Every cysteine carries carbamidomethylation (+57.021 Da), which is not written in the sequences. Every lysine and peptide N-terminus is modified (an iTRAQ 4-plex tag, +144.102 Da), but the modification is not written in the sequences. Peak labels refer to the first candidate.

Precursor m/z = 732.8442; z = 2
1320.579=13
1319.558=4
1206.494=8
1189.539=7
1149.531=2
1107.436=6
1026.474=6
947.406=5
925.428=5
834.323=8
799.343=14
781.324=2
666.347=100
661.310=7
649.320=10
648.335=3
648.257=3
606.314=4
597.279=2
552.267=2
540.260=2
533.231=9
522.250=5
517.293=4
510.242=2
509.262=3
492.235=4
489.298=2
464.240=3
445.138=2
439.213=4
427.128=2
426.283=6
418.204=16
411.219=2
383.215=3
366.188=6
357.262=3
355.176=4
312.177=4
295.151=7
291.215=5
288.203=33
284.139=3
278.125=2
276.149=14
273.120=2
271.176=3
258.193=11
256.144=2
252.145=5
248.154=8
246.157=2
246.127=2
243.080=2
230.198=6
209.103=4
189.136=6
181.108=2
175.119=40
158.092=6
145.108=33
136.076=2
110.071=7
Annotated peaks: {"175.119": "y1", "312.177": "y2", "383.215": "y3", "666.347": "y5", "925.428": "y8", "1026.474": "y9", "1189.539": "y10", "276.149": "b1", "439.213": "b2", "540.260": "b3", "597.279": "b4", "799.343": "b6", "158.092": "y1-NH3", "295.151": "y2-NH3", "366.188": "y3-NH3", "552.267": "y4-NH3", "649.320": "y5-NH3", "522.250": "b3-H2O", "781.324": "b6-H2O", "248.154": "a1", "411.219": "a2", "181.108": "AH-CO internal", "209.103": "AH internal", "256.144": "PW-CO internal", "284.139": "PW internal", "355.176": "PWA internal", "492.235": "PWAH internal", "110.071": "imm(H)", "136.076": "imm(Y)", "145.108": "whole tag"}
Possible identities:
1) MYTGSDPWAHR - 0.99
Molecular formula: C62[13C]3H93N18[15N]O18S; Mass error: +0.1 ppm; Share of listed intensity explained: 62%; Bonds covered: 8 of 10; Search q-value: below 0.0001; Organism: Mus musculus; Measured neutral mass: 1463.674 Da

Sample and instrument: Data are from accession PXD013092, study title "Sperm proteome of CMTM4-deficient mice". Sample: Mus musculus. The sample: material: sperm; itraq mix: Cmtm4 knockout and wild type. Enzymatic digestion was performed using trypsin. The peptides were measured on Q Exactive.